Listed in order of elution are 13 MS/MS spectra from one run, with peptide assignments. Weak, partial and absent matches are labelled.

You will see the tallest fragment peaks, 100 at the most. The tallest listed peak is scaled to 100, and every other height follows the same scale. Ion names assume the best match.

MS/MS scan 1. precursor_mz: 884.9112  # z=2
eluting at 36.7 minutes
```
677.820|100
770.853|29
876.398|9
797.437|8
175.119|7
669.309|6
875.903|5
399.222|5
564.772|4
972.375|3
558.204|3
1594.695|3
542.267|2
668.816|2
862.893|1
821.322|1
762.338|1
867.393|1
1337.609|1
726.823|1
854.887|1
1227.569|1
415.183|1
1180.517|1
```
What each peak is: 175.119 y1+ +R | 542.267 y4+ +HTE | 797.437 y6+ +VR | 564.772 y9++ +SED | 677.820 y11++ +PE | 770.853 y13++ +AD | 415.183 b4+ | 972.375 b9+ | 1594.695 b14+ | 1337.609 y11-NH3+ | 668.816 y11-H2O++ | 669.309 y11-NH3++ | 726.823 y12-NH3++ | 762.338 y13-NH3++ | 875.903 p-H2O++ | 876.398 p-NH3++ | 558.204 int. PESED
Proposed sequence: IDADPESEDVRHTER
Chance of being right: 90%

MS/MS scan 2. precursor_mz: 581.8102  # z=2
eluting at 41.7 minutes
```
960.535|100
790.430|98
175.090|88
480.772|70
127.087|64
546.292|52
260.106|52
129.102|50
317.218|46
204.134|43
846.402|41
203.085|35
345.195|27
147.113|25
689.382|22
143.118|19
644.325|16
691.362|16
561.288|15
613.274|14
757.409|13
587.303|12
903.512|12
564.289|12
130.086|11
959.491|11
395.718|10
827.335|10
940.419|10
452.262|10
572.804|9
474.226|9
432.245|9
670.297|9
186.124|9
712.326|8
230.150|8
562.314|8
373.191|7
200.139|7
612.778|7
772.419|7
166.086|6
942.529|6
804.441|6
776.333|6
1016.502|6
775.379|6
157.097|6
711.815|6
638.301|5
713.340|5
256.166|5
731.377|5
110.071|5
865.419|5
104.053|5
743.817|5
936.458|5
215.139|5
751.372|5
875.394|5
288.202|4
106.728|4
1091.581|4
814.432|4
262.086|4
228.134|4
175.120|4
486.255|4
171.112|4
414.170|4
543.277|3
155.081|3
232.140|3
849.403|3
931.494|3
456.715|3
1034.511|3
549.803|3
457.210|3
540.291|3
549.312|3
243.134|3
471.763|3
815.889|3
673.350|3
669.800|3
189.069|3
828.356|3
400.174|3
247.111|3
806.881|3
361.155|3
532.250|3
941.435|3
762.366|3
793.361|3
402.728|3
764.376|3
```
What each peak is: 147.113 y1+ +K | 204.134 y2+ +G | 317.218 y3+ +I | 432.245 y4+ +D | 561.288 y5+ +E | 689.382 y6+ +K | 345.195 y6++ | 790.430 y7+ +T | 395.718 y7++ | 903.512 y8+ +I | 452.262 y8++ | 960.535 y9+ +G | 480.772 y9++ | 1091.581 y10+ +M | 546.292 y10++ | 203.085 b2+ +AM | 260.106 b3+ +G | 373.191 b4+ +I | 731.377 b7+ +TKE | 846.402 b8+ +D | 959.491 b9+ +I | 1016.502 b10+ +G | 129.102 y1-H2O+ | 130.086 y1-NH3+ | 186.124 y2-H2O+ | 543.277 y5-H2O+ | 772.419 y7-H2O+ | 942.529 y9-H2O+ | 471.763 y9-H2O++ | 175.090 a2+ | 931.494 a9+ | 572.804 p-H2O++ | 143.118 int. GI-CO | 171.112 int. GI | 189.069 int. MG | 215.139 int. IT | 230.150 int. TK | 486.255 int. KEDI | 104.053 immonium M
Proposed sequence: AMGITKEDIGK
Chance of being right: 99%
Taxon: Bacteroides intestinalis
Likely also present: IEGHTEC(cam)LIESAKEK/3 at m/z 581.96, with 243.134 b2+ | 691.362 y6+ | 804.441 y7+ | 827.335 b7+ | 940.419 b8+

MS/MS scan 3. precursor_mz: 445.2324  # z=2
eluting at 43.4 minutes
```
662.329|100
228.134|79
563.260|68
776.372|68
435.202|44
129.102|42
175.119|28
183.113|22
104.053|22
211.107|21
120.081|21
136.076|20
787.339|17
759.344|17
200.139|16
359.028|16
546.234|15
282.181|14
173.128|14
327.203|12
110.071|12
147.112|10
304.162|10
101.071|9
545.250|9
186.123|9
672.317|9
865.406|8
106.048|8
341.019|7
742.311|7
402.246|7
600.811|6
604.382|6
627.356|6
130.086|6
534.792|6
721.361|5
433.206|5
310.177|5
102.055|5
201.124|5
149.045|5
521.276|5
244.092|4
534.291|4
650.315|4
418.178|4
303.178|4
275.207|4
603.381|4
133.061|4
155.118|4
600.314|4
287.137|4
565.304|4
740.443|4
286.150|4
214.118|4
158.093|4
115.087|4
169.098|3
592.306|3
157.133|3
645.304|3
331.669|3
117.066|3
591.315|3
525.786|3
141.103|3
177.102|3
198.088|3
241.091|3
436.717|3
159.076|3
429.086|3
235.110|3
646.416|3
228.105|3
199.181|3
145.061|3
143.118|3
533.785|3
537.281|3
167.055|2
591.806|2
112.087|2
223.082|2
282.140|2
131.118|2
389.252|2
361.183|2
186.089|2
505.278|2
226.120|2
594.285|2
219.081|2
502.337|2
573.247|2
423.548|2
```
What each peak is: 175.119 y1+ +R | 304.162 y2+ +E | 435.202 y3+ +M | 563.260 y4+ +Q | 662.329 y5+ +V | 331.669 y5++ | 776.372 y6+ +N | 228.134 b2+ +LN | 327.203 b3+ +V | 158.093 y1-NH3+ | 286.150 y2-H2O+ | 287.137 y2-NH3+ | 418.178 y3-NH3+ | 545.250 y4-H2O+ | 546.234 y4-NH3+ | 645.304 y5-NH3+ | 759.344 y6-NH3+ | 211.107 b2-NH3+ | 310.177 b3-NH3+ | 200.139 a2+ | 436.717 p-NH3++ | 186.123 int. NV-CO | 214.118 int. NV | 101.071 immonium Q | 102.055 immonium E | 104.053 immonium M | 112.087 immonium R-NH3
Proposed sequence: LNVQMER
Chance of being right: 99%
Likely also present: MDQNTHTLTLR/3 at m/z 443.89, with 389.252 y3+ | 502.337 y4+ | 603.381 y5+ | 740.443 y6+

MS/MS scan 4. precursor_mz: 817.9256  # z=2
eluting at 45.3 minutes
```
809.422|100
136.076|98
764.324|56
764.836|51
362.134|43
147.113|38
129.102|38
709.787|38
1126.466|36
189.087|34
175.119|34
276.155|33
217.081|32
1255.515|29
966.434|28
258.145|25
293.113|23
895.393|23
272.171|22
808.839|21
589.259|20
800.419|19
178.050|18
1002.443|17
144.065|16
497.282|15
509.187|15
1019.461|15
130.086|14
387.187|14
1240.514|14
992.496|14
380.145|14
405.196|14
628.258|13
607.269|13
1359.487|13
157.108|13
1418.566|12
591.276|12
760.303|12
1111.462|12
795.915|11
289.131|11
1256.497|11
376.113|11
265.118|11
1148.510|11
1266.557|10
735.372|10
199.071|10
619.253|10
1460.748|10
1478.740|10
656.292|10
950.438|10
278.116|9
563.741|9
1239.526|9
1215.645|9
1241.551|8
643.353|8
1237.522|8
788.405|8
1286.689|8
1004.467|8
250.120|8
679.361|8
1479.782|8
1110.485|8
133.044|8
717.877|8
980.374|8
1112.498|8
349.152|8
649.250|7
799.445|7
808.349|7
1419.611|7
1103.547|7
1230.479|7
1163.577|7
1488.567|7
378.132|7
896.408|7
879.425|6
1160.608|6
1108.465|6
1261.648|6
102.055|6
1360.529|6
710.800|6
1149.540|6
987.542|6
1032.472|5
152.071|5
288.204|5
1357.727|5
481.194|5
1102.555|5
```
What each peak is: 175.119 y1+ +R | 643.353 y6+ | 1004.467 y9+ +SC(cam)N | 1103.547 y10+ +V | 1478.740 y13+ +IVY | 992.496 b8+ | 1160.608 b10+ +PA | 1261.648 b11+ +T | 1460.748 b13+ +QA | 157.108 y1-H2O+ | 809.422 p-NH3++ | 133.044 immonium C(cam) | 136.076 immonium Y
Proposed sequence: RIVYVSC(cam)NPATQAR
Chance of being right: 99%

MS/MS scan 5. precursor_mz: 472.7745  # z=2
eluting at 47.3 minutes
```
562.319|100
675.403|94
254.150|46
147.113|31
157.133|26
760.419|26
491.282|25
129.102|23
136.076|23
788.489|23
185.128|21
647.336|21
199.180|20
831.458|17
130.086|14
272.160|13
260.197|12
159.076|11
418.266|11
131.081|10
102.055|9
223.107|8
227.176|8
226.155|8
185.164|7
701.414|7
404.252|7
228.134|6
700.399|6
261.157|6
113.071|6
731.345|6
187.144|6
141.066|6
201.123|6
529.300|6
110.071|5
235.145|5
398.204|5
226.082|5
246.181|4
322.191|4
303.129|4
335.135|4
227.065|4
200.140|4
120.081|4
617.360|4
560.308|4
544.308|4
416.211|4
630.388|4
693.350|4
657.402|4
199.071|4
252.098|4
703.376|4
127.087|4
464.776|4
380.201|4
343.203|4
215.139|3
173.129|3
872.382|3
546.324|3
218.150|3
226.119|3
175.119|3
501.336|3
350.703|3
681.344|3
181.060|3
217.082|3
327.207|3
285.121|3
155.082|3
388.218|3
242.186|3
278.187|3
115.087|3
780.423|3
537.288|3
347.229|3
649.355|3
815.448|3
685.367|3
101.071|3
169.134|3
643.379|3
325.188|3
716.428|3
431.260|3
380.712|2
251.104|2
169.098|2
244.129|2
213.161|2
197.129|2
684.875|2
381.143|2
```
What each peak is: 147.113 y1+ +K | 218.150 y2+ +A | 431.260 y4+ +NV | 560.308 y5+ +E | 647.336 y6+ +S | 760.419 y7+ +L | 380.712 y7++ | 831.458 y8+ +A | 185.128 b2+ +LA | 129.102 y1-H2O+ | 130.086 y1-NH3+ | 200.140 y2-H2O+ | 201.123 y2-NH3+ | 780.423 b8-H2O+ | 157.133 a2+ | 102.055 immonium E
Proposed sequence: LALSENVAK
Chance of being right: 99%
Taxon: Bacteroides intestinalis

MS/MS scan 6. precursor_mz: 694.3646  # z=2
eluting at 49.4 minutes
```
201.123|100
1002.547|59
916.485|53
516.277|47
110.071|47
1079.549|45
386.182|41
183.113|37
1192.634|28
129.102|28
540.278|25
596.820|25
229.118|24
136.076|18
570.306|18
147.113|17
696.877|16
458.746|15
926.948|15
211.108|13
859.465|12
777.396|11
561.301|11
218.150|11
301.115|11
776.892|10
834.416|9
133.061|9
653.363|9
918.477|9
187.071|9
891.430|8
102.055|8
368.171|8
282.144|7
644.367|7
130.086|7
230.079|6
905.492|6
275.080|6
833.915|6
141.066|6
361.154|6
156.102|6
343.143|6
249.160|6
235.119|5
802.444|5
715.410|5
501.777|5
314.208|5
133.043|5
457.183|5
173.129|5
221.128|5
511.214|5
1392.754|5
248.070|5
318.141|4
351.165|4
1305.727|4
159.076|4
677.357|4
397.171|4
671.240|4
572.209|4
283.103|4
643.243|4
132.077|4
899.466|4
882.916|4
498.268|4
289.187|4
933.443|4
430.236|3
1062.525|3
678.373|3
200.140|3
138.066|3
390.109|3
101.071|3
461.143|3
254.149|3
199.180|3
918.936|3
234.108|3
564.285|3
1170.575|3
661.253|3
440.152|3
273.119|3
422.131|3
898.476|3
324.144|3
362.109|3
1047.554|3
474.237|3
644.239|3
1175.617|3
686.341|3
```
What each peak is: 147.113 y1+ +K | 218.150 y2+ +A | 289.187 y3+ +A | 905.492 y9+ | 1002.547 y10+ +P | 501.777 y10++ | 570.306 y11++ +H | 386.182 b3+ +TFH | 1170.575 b11+ | 129.102 y1-H2O+ | 130.086 y1-NH3+ | 200.140 y2-H2O+ | 201.123 y2-NH3+ | 561.301 y11-H2O++ | 368.171 b3-H2O+ | 221.128 a2+ | 102.055 immonium E | 110.071 immonium H
Proposed sequence: TFHPSVESTLAAK
Chance of being right: 99%
Taxon: Bacteroides intestinalis
Likely also present: EVADNC(cam)SILYGGSAKPSNAK/3 at m/z 694.34, with 229.118 b2+ | 516.277 y5+ | 715.410 y7+ | 802.444 y8+ | 859.465 y9+ | 916.485 y10+ | 1079.549 y11+ | 1192.634 y12+ | 1392.754 y14+

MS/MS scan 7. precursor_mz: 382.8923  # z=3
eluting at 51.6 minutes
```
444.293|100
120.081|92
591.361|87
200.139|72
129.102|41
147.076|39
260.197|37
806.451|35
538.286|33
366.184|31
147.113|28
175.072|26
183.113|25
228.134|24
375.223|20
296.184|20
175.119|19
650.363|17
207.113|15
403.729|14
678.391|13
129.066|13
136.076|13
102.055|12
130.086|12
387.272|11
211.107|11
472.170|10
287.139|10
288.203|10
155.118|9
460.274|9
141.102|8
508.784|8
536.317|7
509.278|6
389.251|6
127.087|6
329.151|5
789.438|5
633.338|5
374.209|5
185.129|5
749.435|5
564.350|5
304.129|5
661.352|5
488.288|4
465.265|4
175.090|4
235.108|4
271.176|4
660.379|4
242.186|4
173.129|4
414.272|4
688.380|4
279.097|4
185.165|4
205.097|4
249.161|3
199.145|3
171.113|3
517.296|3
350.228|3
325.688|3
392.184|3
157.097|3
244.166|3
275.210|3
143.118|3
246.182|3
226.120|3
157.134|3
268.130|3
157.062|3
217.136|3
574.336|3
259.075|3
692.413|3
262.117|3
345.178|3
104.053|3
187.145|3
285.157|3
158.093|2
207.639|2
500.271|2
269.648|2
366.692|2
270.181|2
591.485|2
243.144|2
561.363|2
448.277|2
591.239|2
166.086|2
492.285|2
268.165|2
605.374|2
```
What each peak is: 147.113 y1+ +K | 275.210 y2+ +K | 389.251 y3+ +N | 536.317 y4+ +F | 650.363 y5+ +N | 325.688 y5++ | 749.435 y6+ +V | 375.223 y6++ | 806.451 y7+ +G | 403.729 y7++ | 460.274 y8++ +I | 517.296 y9++ +N | 228.134 b2+ +LN | 129.102 y1-H2O+ | 130.086 y1-NH3+ | 633.338 y5-NH3+ | 789.438 y7-NH3+ | 508.784 y9-NH3++ | 211.107 b2-NH3+ | 200.139 a2+ | 270.181 int. IGV | 285.157 int. NIG | 120.081 immonium F
Proposed sequence: LNIGVNFNKK
Chance of being right: 99%
Likely also present: SSFGVLR/2 at m/z 383.22, with 175.072 b2+ | 175.119 y1+ | 288.203 y2+ | 387.272 y3+ | 444.293 y4+ | 591.361 y5+ | 678.391 y6+

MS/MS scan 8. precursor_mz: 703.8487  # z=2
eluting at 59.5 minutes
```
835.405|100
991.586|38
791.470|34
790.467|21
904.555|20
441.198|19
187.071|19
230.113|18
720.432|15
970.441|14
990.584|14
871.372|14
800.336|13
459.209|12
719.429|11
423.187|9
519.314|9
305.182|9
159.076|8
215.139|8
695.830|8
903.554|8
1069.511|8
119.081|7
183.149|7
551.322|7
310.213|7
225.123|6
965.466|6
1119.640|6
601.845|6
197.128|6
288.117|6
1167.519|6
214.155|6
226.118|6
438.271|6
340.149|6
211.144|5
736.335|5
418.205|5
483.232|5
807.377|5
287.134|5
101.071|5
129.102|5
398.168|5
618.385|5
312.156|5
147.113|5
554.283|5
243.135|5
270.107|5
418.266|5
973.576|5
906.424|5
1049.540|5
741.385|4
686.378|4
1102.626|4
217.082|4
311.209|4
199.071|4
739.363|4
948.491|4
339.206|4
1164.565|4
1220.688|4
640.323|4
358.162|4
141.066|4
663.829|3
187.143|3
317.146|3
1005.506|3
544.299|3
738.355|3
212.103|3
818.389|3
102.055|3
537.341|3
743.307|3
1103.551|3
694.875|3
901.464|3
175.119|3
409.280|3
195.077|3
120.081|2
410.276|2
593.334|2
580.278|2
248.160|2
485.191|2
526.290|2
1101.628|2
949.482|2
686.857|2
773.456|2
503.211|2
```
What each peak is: 175.119 y1+ +R | 580.278 y5+ | 738.355 y7+ +GT | 835.405 y8+ +P | 418.205 y8++ | 948.491 y9+ +I | 1049.540 y10+ +T | 1164.565 y11+ +D | 243.135 b2+ +EL | 358.162 b3+ +D | 459.209 b4+ +T | 818.389 y8-NH3+ | 225.123 b2-H2O+ | 340.149 b3-H2O+ | 441.198 b4-H2O+ | 554.283 b5-H2O+ | 102.055 a1+ | 215.139 a2+ | 101.071 immonium Q
Proposed sequence: ELDTIPGTGYQGR
Chance of being right: 99%
Likely also present: GETQSLATVTLGTK/2 at m/z 703.38, with 147.113 y1+ | 187.071 b2+ | 248.160 y2+ | 288.117 b3+ | 305.182 y3+ | 418.266 y4+ | 503.211 b5+ | 519.314 y5+ | 618.385 y6+ | 719.429 y7+ | 790.467 y8+ | 903.554 y9+ | 990.584 y10+

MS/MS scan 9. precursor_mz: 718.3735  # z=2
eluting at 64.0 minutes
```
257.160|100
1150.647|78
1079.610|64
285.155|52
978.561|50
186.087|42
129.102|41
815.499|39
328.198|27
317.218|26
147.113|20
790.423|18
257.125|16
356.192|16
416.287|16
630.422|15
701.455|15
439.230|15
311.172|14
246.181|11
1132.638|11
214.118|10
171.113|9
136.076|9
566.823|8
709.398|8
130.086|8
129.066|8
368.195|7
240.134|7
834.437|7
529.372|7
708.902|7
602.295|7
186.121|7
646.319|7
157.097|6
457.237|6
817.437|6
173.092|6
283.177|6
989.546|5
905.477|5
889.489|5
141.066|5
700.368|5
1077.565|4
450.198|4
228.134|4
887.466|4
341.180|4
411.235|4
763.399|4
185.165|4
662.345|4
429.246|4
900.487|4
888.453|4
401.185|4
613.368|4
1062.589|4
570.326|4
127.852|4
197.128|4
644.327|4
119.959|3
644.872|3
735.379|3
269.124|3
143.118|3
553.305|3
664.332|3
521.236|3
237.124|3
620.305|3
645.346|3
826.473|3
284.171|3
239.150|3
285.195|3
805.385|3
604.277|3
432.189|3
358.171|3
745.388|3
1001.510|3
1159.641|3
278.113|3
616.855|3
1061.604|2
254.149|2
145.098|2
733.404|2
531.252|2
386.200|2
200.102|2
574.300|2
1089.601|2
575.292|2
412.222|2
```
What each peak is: 147.113 y1+ +K | 284.171 y2+ +H | 790.423 y6+ | 889.489 y7+ +V | 1077.565 y9+ +GM | 171.113 b2+ +IG | 646.319 b7+ | 129.102 y1-H2O+ | 130.086 y1-NH3+ | 240.134 b3-H2O+ | 341.180 b4-H2O+ | 143.118 a2+ | 136.076 immonium Y
Proposed sequence: IGSTGMVPVFYHK
Chance of being right: 90%
Likely also present: AGGVATYNATLVAVK/2 at m/z 717.90, with 129.066 b2+ | 186.087 b3+ | 246.181 y2+ | 285.155 b4+ | 317.218 y3+ | 356.192 b5+ | 416.287 y4+ | 457.237 b6+ | 529.372 y5+ | 620.305 b7+ | 630.422 y6+ | 701.455 y7+ | 805.385 b9+ | 815.499 y8+ | 978.561 y9+ | 1079.610 y10+ | 1150.647 y11+

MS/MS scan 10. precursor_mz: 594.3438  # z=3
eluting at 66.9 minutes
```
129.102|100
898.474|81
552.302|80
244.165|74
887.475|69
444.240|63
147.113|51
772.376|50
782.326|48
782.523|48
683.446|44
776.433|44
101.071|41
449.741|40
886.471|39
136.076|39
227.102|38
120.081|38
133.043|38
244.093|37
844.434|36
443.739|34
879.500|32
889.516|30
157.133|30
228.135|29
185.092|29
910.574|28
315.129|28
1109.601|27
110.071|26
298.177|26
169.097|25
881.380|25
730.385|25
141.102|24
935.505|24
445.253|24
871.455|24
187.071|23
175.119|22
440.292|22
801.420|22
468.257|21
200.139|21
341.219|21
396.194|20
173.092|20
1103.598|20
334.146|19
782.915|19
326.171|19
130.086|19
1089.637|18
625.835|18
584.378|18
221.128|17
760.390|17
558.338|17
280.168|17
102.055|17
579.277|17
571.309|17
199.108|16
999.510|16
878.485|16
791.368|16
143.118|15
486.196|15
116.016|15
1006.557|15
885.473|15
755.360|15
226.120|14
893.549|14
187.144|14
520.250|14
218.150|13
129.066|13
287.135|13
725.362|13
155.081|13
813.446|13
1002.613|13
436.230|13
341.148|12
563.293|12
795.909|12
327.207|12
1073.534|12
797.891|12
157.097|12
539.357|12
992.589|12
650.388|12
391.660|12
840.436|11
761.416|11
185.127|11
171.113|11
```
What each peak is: 147.113 y1+ +K | 244.165 y2+ +P | 584.378 y5+ +QLV | 683.446 y6+ +V | 910.574 y8+ +QV | 200.139 b2+ +AK | 571.309 b5+ +EEI | 772.376 b7+ +SN | 871.455 b8+ +V | 436.230 b8++ | 999.510 b9+ +Q | 129.102 y1-H2O+ | 130.086 y1-NH3+ | 893.549 y8-NH3+ | 755.360 b7-NH3+ | 101.071 immonium Q | 102.055 immonium E
Proposed sequence: AKEEISNVQVVQLVPK
Chance of being right: 99%
Likely also present: HLGPDM(ox)DVPAGDIGVGGR/3 at m/z 593.62, with 175.119 y1+ | 445.253 y5+ | 520.250 b5+ | 558.338 y6+ | 730.385 y8+ | 801.420 y9+ | 881.380 b8+ | 898.474 y10+

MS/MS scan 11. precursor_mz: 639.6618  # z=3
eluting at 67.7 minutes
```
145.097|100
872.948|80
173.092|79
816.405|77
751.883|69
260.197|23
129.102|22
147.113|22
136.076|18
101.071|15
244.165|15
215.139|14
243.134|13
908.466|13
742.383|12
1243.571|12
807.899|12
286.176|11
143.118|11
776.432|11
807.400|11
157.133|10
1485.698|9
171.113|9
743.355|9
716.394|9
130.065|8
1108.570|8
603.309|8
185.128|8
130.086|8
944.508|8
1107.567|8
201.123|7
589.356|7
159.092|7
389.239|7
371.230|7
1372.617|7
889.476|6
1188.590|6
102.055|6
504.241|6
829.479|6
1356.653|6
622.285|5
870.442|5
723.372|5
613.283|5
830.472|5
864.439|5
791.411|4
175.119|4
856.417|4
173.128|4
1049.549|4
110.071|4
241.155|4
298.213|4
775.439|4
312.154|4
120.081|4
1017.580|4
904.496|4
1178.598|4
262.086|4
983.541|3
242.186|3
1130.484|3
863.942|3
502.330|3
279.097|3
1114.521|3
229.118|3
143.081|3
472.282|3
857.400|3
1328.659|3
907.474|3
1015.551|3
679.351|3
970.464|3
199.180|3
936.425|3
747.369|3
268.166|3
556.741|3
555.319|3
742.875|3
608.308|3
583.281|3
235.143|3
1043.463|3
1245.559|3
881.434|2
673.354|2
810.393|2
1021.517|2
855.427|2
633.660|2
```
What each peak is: 147.113 y1+ +K | 260.197 y2+ +L | 389.239 y3+ +E | 589.356 y5+ +SI | 775.439 y6+ +W | 889.476 y7+ +N | 1188.590 y10+ +PSD | 723.372 y12++ +TR | 751.883 y13++ +G | 816.405 y14++ +E | 872.948 y15++ +L | 908.466 y16++ +A | 173.092 b2+ +TA | 286.176 b3+ +L | 129.102 y1-H2O+ | 130.086 y1-NH3+ | 242.186 y2-H2O+ | 371.230 y3-H2O+ | 742.875 y13-H2O++ | 807.400 y14-H2O++ | 807.899 y14-NH3++ | 863.942 y15-H2O++ | 864.439 y15-NH3++ | 268.166 b3-H2O+ | 145.097 a2+ | 633.660 p-H2O+++ | 157.133 int. AL-CO | 173.128 int. SI-CO | 185.128 int. AL | 201.123 int. SI | 215.139 int. LE-CO | 243.134 int. LE | 102.055 immonium E | 159.092 immonium W
Proposed sequence: TALEGTRPSDNWSIELK
Chance of being right: 99%
Likely also present: VAYDLLVNGEGK/2 at m/z 639.34, with 171.113 b2+ | 504.241 y5+ | 603.309 y6+ | 716.394 y7+ | 829.479 y8+ | 944.508 y9+ | 1107.567 y10+ | 1178.598 y11+

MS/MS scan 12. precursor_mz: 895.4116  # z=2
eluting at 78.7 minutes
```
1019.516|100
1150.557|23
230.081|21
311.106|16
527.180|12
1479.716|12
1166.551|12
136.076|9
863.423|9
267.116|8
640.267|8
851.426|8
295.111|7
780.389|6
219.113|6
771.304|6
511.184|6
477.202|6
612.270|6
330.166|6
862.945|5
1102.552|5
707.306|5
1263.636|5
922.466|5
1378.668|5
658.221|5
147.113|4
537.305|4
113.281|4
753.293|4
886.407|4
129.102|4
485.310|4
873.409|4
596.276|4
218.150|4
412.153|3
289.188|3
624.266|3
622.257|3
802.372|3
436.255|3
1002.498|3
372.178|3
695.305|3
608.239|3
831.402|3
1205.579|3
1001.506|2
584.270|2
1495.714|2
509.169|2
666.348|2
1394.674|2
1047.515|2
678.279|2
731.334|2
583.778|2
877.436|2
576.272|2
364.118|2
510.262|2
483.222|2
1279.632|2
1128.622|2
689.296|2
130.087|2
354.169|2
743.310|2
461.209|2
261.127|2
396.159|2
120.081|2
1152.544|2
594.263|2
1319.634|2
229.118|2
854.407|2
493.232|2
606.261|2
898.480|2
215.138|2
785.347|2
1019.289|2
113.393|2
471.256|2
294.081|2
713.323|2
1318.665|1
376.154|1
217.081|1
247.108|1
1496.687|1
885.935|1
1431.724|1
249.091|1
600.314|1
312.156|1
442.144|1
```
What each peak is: 147.113 y1+ +K | 218.150 y2+ +A | 289.188 y3+ +A | 436.255 y4+ +F | 537.305 y5+ +T | 666.348 y6+ +E | 780.389 y7+ +N | 851.426 y8+ +A | 922.466 y9+ +A | 1019.516 y10+ +P | 510.262 y10++ | 1150.557 y11+ +M | 1263.636 y12+ +I | 1378.668 y13+ +D | 1479.716 y14+ +T | 311.106 b2+ +YM(ox) | 412.153 b3+ +T | 527.180 b4+ +D | 640.267 b5+ +I | 771.304 b6+ +M | 129.102 y1-H2O+ | 130.087 y1-NH3+ | 1001.506 y10-H2O+ | 1002.498 y10-NH3+ | 247.108 b2-CH4SO+ | 509.169 b4-H2O+ | 622.257 b5-H2O+ | 707.306 b6-CH4SO+ | 753.293 b6-H2O+ | 612.270 a5+ | 743.310 a6+ | 886.407 p-H2O++ | 217.081 int. TD | 219.113 int. FA | 229.118 int. DI | 249.091 int. M(ox)T | 312.156 int. TDI-H2O | 330.166 int. TDI | 364.118 int. M(ox)TD | 461.209 int. TDIM | 477.202 int. M(ox)TDI | 483.222 int. PAANE | 584.270 int. PAANET | 120.081 immonium F | 136.076 immonium Y
Proposed sequence: YM(ox)TDIMPAANETFAAK
Chance of being right: 99%

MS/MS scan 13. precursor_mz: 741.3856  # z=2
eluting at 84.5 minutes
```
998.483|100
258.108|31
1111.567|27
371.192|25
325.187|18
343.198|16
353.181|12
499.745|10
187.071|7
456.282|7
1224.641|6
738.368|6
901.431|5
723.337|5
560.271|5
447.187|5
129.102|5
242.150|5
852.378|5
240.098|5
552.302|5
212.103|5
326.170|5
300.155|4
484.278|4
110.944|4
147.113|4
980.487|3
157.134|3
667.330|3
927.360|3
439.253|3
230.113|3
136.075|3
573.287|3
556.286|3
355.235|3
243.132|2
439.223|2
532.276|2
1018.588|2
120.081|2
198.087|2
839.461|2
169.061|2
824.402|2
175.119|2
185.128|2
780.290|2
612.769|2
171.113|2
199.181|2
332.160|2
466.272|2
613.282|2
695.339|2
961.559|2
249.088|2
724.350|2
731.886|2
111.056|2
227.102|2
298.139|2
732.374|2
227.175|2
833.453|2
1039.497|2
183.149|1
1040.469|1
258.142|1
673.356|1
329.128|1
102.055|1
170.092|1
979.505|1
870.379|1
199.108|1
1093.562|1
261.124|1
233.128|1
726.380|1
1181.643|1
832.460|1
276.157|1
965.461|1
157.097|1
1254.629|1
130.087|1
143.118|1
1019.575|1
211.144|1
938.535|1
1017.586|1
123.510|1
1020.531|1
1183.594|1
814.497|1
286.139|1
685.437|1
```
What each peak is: 147.113 y1+ +K | 276.157 y2+ +E | 439.223 y3+ +Y | 552.302 y4+ +L | 667.330 y5+ +D | 738.368 y6+ +A | 901.431 y7+ +Y | 998.483 y8+ +P | 499.745 y8++ | 1111.567 y9+ +L | 556.286 y9++ | 1224.641 y10+ +I | 187.071 b2+ +EG | 258.108 b3+ +A | 371.192 b4+ +I | 484.278 b5+ +L | 129.102 y1-H2O+ | 130.087 y1-NH3+ | 258.142 y2-H2O+ | 1093.562 y9-H2O+ | 169.061 b2-H2O+ | 240.098 b3-H2O+ | 353.181 b4-H2O+ | 726.380 b7-H2O+ | 102.055 a1+ | 230.113 a3+ | 343.198 a4+ | 456.282 a5+ | 732.374 p-H2O++ | 157.134 int. AI-CO | 183.149 int. LP-CO | 185.128 int. AI | 199.181 int. IL-CO | 211.144 int. LP | 227.175 int. IL | 233.128 int. PY-CO | 242.150 int. GAI | 261.124 int. PY | 300.155 int. ADL | 332.160 int. PYA | 355.235 int. GAIL | 447.187 int. PYAD | 560.271 int. PYADL | 723.337 int. PYADLY | 136.075 immonium Y
Proposed sequence: EGAILPYADLYEK
Chance of being right: 45%
Other possibilities: EGAILPYADIYEK 45%

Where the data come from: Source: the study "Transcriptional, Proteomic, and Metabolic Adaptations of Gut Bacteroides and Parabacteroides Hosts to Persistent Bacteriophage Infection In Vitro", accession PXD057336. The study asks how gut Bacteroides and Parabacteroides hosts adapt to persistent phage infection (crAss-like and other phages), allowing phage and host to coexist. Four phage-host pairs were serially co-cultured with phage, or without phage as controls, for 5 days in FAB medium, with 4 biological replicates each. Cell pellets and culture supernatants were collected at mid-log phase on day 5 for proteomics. The peptides come from proteins digested with trypsin. Which instrument and fragmentation? Orbitrap Exploris 480 and HCD.